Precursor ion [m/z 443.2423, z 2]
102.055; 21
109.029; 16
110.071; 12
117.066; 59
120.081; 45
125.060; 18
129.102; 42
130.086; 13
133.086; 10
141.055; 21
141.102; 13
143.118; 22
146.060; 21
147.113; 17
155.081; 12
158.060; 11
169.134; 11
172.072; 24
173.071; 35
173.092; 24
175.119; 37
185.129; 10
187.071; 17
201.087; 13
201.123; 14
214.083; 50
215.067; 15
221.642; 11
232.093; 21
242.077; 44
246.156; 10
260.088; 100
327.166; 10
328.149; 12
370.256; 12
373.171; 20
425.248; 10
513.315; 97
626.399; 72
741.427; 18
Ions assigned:
* 175.119 = y(1)
* 246.156 = y(2)
* 221.642 = y(4)++
* 513.315 = y(5)
* 626.399 = y(6)
* 741.427 = y(7)
* 260.088 = b(2)
* 373.171 = b(3)
* 425.248 = y(4)-NH3
* 242.077 = b(2)-H2O
* 117.066 = a(1)
* 232.093 = a(2)
* 185.129 = IA internal
Shortlist:
1) [Carbamidomethyl]-SDIAPVAR - fairly high, 90%
Calculated mass: 884.4716 Da; Bonds covered: 6 of 7; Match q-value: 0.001; Neutral mass: 884.470 Da; Residues the ladder does not order: P5-V6

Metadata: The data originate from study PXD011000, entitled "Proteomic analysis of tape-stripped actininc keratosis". The specimen is from Homo sapiens. Recorded for this sample: material: skin stratum corneum (tape strip); clinical group: normal skin. The proteins had been digested by trypsin. Measured on Q Exactive (HCD).